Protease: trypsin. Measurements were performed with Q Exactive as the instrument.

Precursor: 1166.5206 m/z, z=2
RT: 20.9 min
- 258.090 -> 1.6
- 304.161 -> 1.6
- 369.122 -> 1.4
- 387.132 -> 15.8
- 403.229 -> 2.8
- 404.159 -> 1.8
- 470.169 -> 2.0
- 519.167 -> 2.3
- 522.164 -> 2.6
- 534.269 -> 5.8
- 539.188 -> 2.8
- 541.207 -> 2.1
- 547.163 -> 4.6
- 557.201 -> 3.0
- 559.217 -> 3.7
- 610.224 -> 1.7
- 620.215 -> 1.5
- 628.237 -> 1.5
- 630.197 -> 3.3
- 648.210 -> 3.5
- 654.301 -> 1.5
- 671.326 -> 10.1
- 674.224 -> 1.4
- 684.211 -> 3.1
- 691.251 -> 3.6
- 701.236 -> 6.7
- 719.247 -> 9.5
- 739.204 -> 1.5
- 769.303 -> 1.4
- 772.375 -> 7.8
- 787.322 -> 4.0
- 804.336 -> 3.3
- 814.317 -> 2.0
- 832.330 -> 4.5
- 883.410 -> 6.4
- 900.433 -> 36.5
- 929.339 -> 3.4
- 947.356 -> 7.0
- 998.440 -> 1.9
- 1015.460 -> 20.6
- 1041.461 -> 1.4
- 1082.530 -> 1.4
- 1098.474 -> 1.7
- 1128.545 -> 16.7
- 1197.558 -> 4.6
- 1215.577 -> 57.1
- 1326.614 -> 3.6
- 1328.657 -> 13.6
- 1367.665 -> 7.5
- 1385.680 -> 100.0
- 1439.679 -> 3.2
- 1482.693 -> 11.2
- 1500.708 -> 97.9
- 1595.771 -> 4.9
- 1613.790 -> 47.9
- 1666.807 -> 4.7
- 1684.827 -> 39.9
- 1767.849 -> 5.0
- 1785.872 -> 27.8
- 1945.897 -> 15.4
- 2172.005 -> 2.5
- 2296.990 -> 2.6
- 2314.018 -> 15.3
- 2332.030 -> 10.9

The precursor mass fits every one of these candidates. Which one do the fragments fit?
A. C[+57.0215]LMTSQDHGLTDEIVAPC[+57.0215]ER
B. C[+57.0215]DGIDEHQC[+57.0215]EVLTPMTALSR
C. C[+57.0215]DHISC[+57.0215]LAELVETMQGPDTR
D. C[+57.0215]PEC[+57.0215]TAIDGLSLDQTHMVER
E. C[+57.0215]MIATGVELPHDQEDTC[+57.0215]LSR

D.

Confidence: high, 99%
Peak labels: b(2) 258.090, y(2) 304.161, b(3)-H2O 369.122, b(3) 387.132, y(3) 403.229, a(4) 519.167, y(4) 534.269, b(4) 547.163, int(PEC[+57.0215]TA) 559.217, a(5) 620.215, b(5)-H2O 630.197, b(5) 648.210, y(5)-NH3 654.301, y(5) 671.326, a(6) 691.251, b(6)-H2O 701.236, b(6) 719.247, y(6) 772.375, a(7) 804.336, b(7)-H2O 814.317, b(7) 832.330, y(7)-NH3 883.410, y(7) 900.433, b(8)-H2O 929.339, b(8) 947.356, y(8)-NH3 998.440, y(8) 1015.460, y(9) 1128.545, y(10)-H2O 1197.558, y(10) 1215.577, y(11) 1328.657, y(12)-H2O 1367.665, y(12) 1385.680, y(13)-H2O 1482.693, y(13) 1500.708, y(14)-H2O 1595.771, y(14) 1613.790, y(15)-H2O 1666.807, y(15) 1684.827, y(16)-H2O 1767.849, y(16) 1785.872, y(17) 1945.897, y(19) 2172.005, p 2332.030